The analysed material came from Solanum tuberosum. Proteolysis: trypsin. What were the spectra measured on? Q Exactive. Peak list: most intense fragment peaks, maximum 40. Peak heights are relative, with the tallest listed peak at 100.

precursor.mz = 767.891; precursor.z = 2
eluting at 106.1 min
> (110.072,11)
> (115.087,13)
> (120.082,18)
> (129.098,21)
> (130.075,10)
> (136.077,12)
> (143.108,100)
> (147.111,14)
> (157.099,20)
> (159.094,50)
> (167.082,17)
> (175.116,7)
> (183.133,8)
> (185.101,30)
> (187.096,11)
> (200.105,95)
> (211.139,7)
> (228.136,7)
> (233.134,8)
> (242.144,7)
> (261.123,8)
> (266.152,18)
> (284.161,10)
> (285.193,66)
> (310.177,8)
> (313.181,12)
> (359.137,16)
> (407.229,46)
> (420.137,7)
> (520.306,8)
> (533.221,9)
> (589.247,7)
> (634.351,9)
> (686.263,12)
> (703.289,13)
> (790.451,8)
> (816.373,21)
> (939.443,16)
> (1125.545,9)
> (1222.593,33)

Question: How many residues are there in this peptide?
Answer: It has 15 residues.

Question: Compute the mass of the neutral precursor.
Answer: Neutral mass = 2 × (m/z − 1.00728) = 1533.767 Da.

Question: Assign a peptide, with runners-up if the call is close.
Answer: AAGIPSVC(+45.99)GVNIPYK
Confidence: confident, 99%

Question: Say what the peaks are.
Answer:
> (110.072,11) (?)
> (115.087,13) (a2)
> (120.082,18) (?)
> (129.098,21) (?)
> (130.075,10) (?)
> (136.077,12) (imm. Y)
> (143.108,100) (?)
> (147.111,14) (y1)
> (157.099,20) (?)
> (159.094,50) (?)
> (167.082,17) (?)
> (175.116,7) (?)
> (183.133,8) (?)
> (185.101,30) (?)
> (187.096,11) (?)
> (200.105,95) (b3)
> (211.139,7) (?)
> (228.136,7) (?)
> (233.134,8) (?)
> (242.144,7) (?)
> (261.123,8) (?)
> (266.152,18) (internal-PSV-18)
> (284.161,10) (internal-PSV)
> (285.193,66) (a4)
> (310.177,8) (y2)
> (313.181,12) (b4)
> (359.137,16) (?)
> (407.229,46) (y3)
> (420.137,7) (internal-C(+45.99)GVN)
> (520.306,8) (y4)
> (533.221,9) (?)
> (589.247,7) (internal-PSVC(+45.99)GV)
> (634.351,9) (y5)
> (686.263,12) (?)
> (703.289,13) (?)
> (790.451,8) (y7)
> (816.373,21) (?)
> (939.443,16) (y8)
> (1125.545,9) (y10)
> (1222.593,33) (y11)

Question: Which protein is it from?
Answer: Non-specific lipid-transfer protein (KY290_023016, A0ABQ7V734), residues 89 to 103; number of other genes with the same peptide: 7.